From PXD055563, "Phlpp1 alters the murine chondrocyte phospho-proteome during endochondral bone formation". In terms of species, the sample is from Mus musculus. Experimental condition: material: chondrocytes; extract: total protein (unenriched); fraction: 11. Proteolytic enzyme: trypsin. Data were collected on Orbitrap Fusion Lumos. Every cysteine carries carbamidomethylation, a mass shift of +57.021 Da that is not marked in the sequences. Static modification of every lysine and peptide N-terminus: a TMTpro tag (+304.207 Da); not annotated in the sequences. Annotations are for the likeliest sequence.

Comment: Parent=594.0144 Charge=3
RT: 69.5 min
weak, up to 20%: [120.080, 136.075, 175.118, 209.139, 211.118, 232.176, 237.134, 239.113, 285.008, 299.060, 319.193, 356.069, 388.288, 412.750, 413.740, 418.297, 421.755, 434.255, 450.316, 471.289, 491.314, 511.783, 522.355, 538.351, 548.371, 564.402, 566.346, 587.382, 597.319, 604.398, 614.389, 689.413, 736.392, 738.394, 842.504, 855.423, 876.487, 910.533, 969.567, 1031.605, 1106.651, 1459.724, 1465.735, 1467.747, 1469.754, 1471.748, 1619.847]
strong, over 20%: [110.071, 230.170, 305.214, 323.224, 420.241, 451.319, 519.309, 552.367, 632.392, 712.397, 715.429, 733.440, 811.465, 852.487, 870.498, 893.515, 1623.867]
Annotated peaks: 451.319 (y1), 552.367 (y2), 712.397 (y3), 811.465 (y4), 910.533 (y5), 420.241 (b1), 519.309 (b2), 632.392 (b3), 733.440 (b4), 870.498 (b5), 969.567 (b6), 893.515 (y5-NH3), 715.429 (b4-H2O), 852.487 (b5-H2O), 491.314 (a2), 604.398 (a3), 842.504 (a5), 209.139 (int. HV-CO), 211.118 (int. TH-CO), 237.134 (int. HV), 239.113 (int. TH), 110.071 (immonium H), 305.214 (tag ion)
First choice: DVITHVVCTK
How sure: 0.99
Other contenders: none
Monoisotopic mass: 1779.0210 Da
Matched intensity: 65%
Backbone bonds with an ion: 9 of 9